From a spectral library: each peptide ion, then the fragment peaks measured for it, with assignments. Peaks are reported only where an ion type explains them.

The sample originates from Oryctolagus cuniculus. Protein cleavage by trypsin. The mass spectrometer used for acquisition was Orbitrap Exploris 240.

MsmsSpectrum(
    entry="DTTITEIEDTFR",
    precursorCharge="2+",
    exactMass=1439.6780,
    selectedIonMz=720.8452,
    peaks=[(1224.611, 7, "y10"), (1123.564, 18, "y9"), (1010.480, 100, "y8"), (992.467, 5, "y8-H2O"), (909.433, 29, "y7"), (891.419, 5, "y7-H2O"), (780.389, 32, "y6"), (667.309, 21, "y5"), (538.266, 11, "y4"), (423.236, 22, "y3"), (413.201, 6, "b4-H2O"), (322.188, 6, "y2"), (318.130, 9, "b3"), (300.119, 56, "b3-H2O"), (217.082, 11, "b2"), (199.071, 20, "b2-H2O"), (189.087, 11, "a2"), (175.119, 31, "y1"), (158.092, 6, "y1-NH3"), (120.081, 46, "imm. F")]
)
How sure: 99%

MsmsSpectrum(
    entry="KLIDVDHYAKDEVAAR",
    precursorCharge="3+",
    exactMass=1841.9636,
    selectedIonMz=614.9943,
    peaks=[(1159.607, 9, "y10"), (1022.528, 29, "y9"), (859.466, 36, "y8"), (858.444, 13, "y15++ M+1"), (857.941, 11, "y15++"), (801.408, 20, "y14++"), (788.430, 19, "y7"), (744.858, 17, "y13++"), (736.335, 8, "y13-NH3++"), (660.331, 18, "y6"), (580.294, 18, "y10++"), (175.120, 77, "y1"), (169.134, 7, "b3-H2O++"), (158.092, 10, "y1-NH3"), (136.076, 34, "imm. Y"), (110.071, 100, "imm. H")]
)
How sure: 99%

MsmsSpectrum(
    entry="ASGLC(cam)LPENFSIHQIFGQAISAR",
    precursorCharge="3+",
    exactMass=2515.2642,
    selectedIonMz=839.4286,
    peaks=[(1914.991, 5, "y17"), (1427.780, 24, "y13"), (1340.745, 16, "y12"), (1227.661, 78, "y11"), (1210.630, 5, "y11-NH3"), (1094.558, 11, "y19++"), (1090.602, 55, "y10"), (1086.038, 4, "y19-NH3++"), (1072.585, 4, "y10-H2O"), (1014.538, 20, "y18++"), (1006.028, 4, "y18-NH3++"), (962.545, 46, "y9"), (957.996, 100, "y17++"), (949.485, 14, "y17-NH3++"), (948.999, 5, "y17-H2O++"), (909.475, 7, "y16++"), (900.955, 4, "y16-NH3++"), (849.460, 54, "y8"), (844.948, 13, "y15++"), (787.929, 5, "y14++"), (702.391, 30, "y7"), (688.331, 6, "internal-PENFSI"), (614.336, 13, "y11++"), (602.298, 5, "b6"), (584.291, 5, "b6-H2O"), (574.303, 9, "a6"), (517.312, 10, "y5"), (488.214, 13, "internal-PENF"), (446.273, 7, "y4"), (418.177, 7, "internal-SGLC(cam)"), (379.210, 4, "internal-IHQ"), (341.145, 23, "internal-PEN"), (333.190, 13, "y3"), (331.143, 19, "internal-GLC(cam)"), (329.182, 15, "b4"), (301.187, 31, "a4"), (274.122, 15, "internal-LC(cam)"), (266.125, 4, "internal-HQ"), (258.145, 5, "internal-SGL"), (246.127, 30, "internal-LC(cam)-CO"), (240.134, 9, "internal-SGL-H2O"), (227.104, 10, "internal-PE"), (216.098, 18, "b3"), (201.125, 4, "internal-SI"), (199.109, 5, "internal-PE-CO"), (198.087, 51, "b3-H2O"), (175.119, 16, "y1"), (171.113, 5, "internal-GL"), (159.077, 8, "b2"), (143.118, 14, "internal-GL-CO"), (141.066, 9, "b2-H2O"), (133.043, 34, "imm. C(cam)"), (131.081, 6, "a2"), (120.081, 16, "imm. F"), (110.071, 16, "imm. H")]
)
How sure: 99%